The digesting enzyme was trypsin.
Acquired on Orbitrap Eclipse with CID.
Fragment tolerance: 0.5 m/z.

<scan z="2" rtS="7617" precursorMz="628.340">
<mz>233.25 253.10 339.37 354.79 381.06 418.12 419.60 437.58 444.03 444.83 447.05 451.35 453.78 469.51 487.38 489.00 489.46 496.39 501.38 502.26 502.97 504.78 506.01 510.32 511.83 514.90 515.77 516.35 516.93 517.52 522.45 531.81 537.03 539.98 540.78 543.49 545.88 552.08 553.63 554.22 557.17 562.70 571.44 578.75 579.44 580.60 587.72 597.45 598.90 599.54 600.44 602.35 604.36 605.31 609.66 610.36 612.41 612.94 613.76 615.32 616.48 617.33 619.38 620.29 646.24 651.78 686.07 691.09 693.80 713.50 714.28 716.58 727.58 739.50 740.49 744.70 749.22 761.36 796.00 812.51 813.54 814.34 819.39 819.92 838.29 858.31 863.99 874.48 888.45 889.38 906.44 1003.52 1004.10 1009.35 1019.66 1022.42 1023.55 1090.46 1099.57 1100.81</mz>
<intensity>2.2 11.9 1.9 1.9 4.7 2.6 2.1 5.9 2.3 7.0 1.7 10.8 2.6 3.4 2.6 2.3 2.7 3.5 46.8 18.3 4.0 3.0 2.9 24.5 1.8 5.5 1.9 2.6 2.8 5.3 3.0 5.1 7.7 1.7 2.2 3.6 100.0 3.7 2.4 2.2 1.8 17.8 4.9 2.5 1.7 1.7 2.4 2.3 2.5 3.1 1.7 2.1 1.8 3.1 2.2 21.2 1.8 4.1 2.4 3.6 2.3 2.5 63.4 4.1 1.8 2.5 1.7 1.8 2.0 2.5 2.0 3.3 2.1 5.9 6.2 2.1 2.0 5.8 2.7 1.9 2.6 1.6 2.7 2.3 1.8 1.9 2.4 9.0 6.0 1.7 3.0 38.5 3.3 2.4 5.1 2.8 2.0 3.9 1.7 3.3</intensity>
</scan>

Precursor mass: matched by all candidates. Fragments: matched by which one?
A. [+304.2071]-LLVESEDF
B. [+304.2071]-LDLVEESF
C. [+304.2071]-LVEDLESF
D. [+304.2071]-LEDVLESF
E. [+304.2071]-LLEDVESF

C, which is [+304.2071]-LVEDLESF. For the b and y ions, the match counts are 4 for A, 8 for B, 11 for C, 7 for D and 7 for E.

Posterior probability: 99%
Assigned peaks:
253.10: y2 +SF
610.36: y5 +DLE
761.36: b4
874.48: b5 +L
1003.52: b6 +E
1090.46: b7 +S
619.38: p-H2O 2+